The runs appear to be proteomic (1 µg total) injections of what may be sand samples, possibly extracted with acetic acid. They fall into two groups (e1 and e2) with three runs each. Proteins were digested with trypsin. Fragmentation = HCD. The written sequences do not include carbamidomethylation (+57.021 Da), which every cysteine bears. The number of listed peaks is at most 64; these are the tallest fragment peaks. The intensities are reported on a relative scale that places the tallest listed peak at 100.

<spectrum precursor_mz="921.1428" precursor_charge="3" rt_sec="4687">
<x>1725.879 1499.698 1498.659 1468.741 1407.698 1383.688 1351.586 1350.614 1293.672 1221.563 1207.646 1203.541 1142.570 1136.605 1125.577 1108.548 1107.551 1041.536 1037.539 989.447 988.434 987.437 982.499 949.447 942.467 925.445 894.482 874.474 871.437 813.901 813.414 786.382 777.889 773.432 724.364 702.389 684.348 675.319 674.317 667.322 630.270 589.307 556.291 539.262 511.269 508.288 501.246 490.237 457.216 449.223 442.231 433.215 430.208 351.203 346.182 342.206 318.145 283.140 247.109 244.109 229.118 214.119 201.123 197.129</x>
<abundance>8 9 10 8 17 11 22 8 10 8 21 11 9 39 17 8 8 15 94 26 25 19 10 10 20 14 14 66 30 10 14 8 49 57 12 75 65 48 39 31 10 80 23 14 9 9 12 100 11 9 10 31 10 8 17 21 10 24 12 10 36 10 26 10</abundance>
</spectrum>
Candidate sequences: {"WGVNVQPLSGSPANFAVYTAIVGSNGR": "near certain, 99%"}
Elemental formula: C124H189N35O37 | Mass error: +3.0 ppm | Bonds covered: 18 of 26 | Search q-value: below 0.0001 | Neutral mass: 2760.407 Da
Fragment assignments: 201.123 internal-LS; 214.119 internal-VN; 244.109 b2; 283.140 internal-PAN; 346.182 y3; 430.208 internal-PANF; 433.215 y4; 442.231 internal-PLSGS; 457.216 b4; 490.237 y5; 501.246 internal-PANFA; 539.262 b5-NH3; 556.291 b5; 589.307 y6; 667.322 b6-NH3; 684.348 b6; 702.389 y7; 773.432 y8; 874.474 y9; 894.482 b8; 982.499 y20-NH3^2; 1037.539 y10; 1107.551 b11-H2O; 1108.548 b11-NH3; 1125.577 b11; 1136.605 y11; 1207.646 y12; 1293.672 b13; 1407.698 b14; 1468.741 y14